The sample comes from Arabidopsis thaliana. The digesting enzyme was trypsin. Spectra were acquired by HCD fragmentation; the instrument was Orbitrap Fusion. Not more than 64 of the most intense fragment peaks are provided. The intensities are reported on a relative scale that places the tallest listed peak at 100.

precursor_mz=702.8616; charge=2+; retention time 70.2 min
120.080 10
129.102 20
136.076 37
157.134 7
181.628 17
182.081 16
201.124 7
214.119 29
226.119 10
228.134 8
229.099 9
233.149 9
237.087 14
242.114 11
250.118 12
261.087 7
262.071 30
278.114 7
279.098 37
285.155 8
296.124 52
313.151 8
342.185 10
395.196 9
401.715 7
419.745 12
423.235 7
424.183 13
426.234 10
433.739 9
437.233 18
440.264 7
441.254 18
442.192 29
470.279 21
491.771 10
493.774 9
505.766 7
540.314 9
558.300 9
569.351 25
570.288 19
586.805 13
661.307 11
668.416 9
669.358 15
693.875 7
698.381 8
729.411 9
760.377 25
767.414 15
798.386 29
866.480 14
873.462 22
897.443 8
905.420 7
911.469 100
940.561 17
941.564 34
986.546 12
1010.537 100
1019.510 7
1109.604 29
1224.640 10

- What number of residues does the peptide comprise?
  13 residues in total.

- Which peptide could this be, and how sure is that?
  SGPAEKPMIVVNY
Confidence in the match: 0.99
Also possible: none found

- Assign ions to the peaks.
  Y immonium at 136.076; y(1) at 182.081; a(3) at 214.119; GPA internal at 226.119; PM internal at 229.099; b(3) at 242.114; y(2)-H2O at 278.114; y(2)-NH3 at 279.098; a(4) at 285.155; y(2) at 296.124; b(4) at 313.151; PMI internal at 342.185; y(3) at 395.196; b(5)-H2O at 424.183; PAEK internal at 426.234; PMIV internal at 441.254; b(5) at 442.192; KPMI internal at 470.279; b(10)²⁺ at 505.766; b(6) at 570.288; b(8) at 798.386; b(9) at 911.469; b(10) at 1010.537; b(11) at 1109.604